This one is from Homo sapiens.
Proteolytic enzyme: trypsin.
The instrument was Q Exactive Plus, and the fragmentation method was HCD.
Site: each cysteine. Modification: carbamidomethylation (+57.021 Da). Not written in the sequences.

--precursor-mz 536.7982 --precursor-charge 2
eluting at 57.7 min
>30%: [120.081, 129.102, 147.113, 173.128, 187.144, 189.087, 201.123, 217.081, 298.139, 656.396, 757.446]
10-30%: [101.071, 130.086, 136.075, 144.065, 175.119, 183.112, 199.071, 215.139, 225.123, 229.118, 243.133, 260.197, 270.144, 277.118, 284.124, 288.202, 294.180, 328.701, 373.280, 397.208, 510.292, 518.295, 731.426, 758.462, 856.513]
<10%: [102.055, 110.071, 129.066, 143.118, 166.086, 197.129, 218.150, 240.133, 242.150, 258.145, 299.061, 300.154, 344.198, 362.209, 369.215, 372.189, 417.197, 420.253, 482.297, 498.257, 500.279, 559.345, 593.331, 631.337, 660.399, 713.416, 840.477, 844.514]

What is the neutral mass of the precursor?
The expression (m/z − 1.00728) × 2 evaluates to 1071.582 Da.

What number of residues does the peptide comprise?
It contains 10 residues.

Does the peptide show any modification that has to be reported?
Nope.

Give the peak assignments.
* 102.055 = immonium E
* 129.102 = y1-H2O
* 130.086 = y1-NH3
* 147.113 = y1
* 189.087 = a2
* 199.071 = b2-H2O
* 217.081 = b2
* 260.197 = y2
* 284.124 = internal-PGE
* 298.139 = b3-H2O
* 300.154 = internal-GEL
* 328.701 = y6^2
* 373.280 = y3
* 397.208 = internal-PGEL
* 417.197 = b4
* 510.292 = internal-PGELL
* 559.345 = y5
* 656.396 = y6
* 757.446 = y7
* 856.513 = y8

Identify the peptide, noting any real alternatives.
1. DTVTPGELLK 99%

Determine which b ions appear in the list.
b2 and b4.